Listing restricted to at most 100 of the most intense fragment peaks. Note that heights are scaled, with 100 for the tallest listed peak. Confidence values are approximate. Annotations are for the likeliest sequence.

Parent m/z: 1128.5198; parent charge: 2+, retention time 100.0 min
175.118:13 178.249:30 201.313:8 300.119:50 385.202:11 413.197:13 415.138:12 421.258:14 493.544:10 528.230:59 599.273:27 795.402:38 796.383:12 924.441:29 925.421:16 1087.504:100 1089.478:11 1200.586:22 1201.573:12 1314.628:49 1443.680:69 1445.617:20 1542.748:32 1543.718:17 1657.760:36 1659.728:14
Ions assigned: 175.118 y1 +R, 421.258 y3 +FV, 795.402 y7, 924.441 y8 +E, 1087.504 y9 +Y, 1200.586 y10 +I, 1314.628 y11 +N, 1443.680 y12 +E, 1542.748 y13 +V, 1657.760 y14 +D, 599.273 b6, 300.119 int DPS, 528.230 int PSDLD
Candidate sequences:
1. ADPSDLDVENIYETSGEFVR (0.99)
Mods: none; Chemical formula: C97H146N24O38; Theoretical neutral mass: 2255.0230 Da; Error: +0.9 ppm; Bonds covered: 10 of 19; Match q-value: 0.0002; Measured neutral mass: 2255.025 Da; Order not fixed by the main ion series: A1-L6, T14-E17, F18-V19

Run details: Conditions of this sample: organism: Saccharomyces cerevisiae. The protein sample was treated with trypsin for digestion. These are HCD spectra.